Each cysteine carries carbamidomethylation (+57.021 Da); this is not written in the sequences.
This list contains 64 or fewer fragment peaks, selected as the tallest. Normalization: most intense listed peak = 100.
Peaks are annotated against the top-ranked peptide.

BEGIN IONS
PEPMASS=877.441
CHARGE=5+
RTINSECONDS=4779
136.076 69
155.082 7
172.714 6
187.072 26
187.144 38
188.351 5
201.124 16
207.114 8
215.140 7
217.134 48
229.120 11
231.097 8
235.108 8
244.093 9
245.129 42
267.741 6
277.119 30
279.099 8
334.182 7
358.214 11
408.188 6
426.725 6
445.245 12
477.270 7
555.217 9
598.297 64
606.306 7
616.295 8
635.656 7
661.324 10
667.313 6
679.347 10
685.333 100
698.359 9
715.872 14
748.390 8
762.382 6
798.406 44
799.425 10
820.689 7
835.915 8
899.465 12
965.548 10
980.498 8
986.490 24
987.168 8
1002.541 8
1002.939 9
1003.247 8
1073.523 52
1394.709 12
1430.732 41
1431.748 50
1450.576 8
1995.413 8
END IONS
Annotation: 598.30 y4, 685.33 y5, 798.41 y6, 899.47 y7, 986.49 y8, 1073.52 y9, 1430.73 y12, 715.87 y12^2, 215.14 b2, 679.35 b6, 1394.71 b12, 667.31 y5-H2O, 661.32 b6-H2O, 187.14 a2, 155.08 int GP, 187.07 int GE, 201.12 int LS, 217.13 int PF-CO, 229.12 int DL, 244.09 int DQ, 245.13 int PF, 277.12 int FE, 279.10 int YD, 358.21 int LPF, 445.25 int PFLS, 136.08 Y immonium
Best hit: TLGPFYPSRLFDQFFGEGLFEYDLLPFLSSTISPYYR (highly likely, 90%)
Mods: none
Calculated mass: 4382.1616 Da
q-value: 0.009
From protein: Alpha-crystallin A chain (CRYAA, P02489)
Position in protein: 13-49
Neutral mass: 4382.169 Da
Residues whose order the peaks leave open: T1-L2, G3-Y6, P7-D12, Q13-L25, P26-L28, P34-R37

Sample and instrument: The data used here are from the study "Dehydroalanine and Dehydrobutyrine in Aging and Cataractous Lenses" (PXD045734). organism=Homo sapiens. The sample: material: lens fiber cells; extract: urea-insoluble fraction; lens region: outer nucleus. The proteins had been digested by trypsin. Instrument: Q Exactive, HCD.